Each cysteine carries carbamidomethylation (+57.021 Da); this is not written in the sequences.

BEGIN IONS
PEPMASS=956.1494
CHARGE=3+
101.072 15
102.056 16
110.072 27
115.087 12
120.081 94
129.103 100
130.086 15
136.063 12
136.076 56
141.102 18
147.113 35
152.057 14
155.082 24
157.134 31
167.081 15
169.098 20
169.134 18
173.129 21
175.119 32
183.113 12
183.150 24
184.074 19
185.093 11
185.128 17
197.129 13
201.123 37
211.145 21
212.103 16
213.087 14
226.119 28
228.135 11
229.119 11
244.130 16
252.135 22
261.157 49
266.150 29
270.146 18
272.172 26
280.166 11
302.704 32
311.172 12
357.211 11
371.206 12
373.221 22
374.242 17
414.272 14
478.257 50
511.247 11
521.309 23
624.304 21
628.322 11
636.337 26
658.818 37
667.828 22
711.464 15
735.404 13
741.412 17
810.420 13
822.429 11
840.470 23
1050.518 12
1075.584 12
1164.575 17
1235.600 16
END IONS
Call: IAPPAPHQIVDYESLANNNSVDFLNK
Confidence in the match: fairly confident, 90%
Modifications: none; Chemical formula: C128H196N34O41; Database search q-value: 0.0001; Protein match: UTP--glucose-1-phosphate uridylyltransferase (NCU02797, Q7SEL5); Location: 97-122; Protein's organism: Neurospora crassa; Residues whose order the peaks leave open: I1-A2, P3-L15
Assignments: 101.072: imm. Q, 102.056: imm. E, 110.072: imm. H, 120.081: imm. F, 129.103: y1-H2O, 130.086: y1-NH3, 136.076: imm. Y, 147.113: y1, 157.134: a2, 185.128: b2, 244.130: y2-NH3, 261.157: y2, 266.150: int APP, 357.211: y3-NH3, 374.242: y3, 521.309: y4, 628.322: int PPAPHQ, 636.337: y5, 735.404: y6, 822.429: y7, 1050.518: y9, 1164.575: y10, 1235.600: y11

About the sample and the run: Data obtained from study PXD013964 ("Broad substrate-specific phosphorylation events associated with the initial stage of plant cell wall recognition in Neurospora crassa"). Material from Neurospora crassa was analysed. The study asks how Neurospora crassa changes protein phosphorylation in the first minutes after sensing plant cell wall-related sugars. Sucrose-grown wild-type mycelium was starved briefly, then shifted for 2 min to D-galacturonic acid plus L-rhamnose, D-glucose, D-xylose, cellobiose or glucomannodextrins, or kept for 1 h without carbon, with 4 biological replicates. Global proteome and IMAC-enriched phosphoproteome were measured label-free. Sample details: strain: FGSC 2489; genotype: wild type; medium: Vogel's salts, pre-grown on 2% sucrose; treatment: glucomannodextrins; dose: 2 mM; time: 2 minute; extract: IMAC phosphopeptide enrichment. The peptides come from proteins digested with trypsin. Instrument of acquisition: Q Exactive.